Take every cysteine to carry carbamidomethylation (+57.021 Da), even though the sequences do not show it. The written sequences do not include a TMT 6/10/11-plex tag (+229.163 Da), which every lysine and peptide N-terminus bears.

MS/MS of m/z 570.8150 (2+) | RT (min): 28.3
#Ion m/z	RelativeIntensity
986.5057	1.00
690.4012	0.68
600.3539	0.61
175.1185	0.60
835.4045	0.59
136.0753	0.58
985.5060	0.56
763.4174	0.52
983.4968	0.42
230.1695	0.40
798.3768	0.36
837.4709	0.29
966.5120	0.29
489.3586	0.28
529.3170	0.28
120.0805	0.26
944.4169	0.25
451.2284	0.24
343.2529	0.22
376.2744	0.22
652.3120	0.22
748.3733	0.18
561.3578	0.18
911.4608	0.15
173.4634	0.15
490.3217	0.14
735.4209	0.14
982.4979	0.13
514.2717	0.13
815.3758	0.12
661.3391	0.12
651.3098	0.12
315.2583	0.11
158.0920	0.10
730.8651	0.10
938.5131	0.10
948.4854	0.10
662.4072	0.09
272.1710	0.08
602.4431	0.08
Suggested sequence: LFAEFER - 99%
Mods: only the fixed ones; Chemical formula: C51[13C]4H82N11[15N]O14; Precursor error: -2.1 ppm; Intensity explained: 37%; Source protein: GTP:AMP phosphotransferase, mitochondrial (ADK2, G0SHV0); Organism: Chaetomium thermophilum; Precursor neutral mass: 1139.615 Da; Order not fixed by the main ion series: none
Assigned peaks: immonium F (120.0805), y_1-NH3+ (158.0920), y_1+ (175.1185), whole tag (230.1695), a_1+ (315.2583), b_1+ (343.2529), y_3+ (451.2284), b_2+ (490.3217), b_3+ (561.3578), y_5+ (651.3098), a_4+ (662.4072), b_4+ (690.4012), y_6+ (798.3768), b_5+ (837.4709), a_6+ (938.5131), b_6+ (966.5120)

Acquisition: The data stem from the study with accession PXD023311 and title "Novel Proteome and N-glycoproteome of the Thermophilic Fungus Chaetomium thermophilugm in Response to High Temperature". Source organism: Thermochaetoides thermophila. Recorded for this sample: strain: CGMCC 3.17990; material: mycelium; medium: CCM medium; time: 3 days growth; temperature: 30, 50 and 55 °C mixed in one TMT set; fraction: 1. Protein cleavage by trypsin. The mass spectrometer used was Q Exactive Plus, with HCD as the fragmentation method.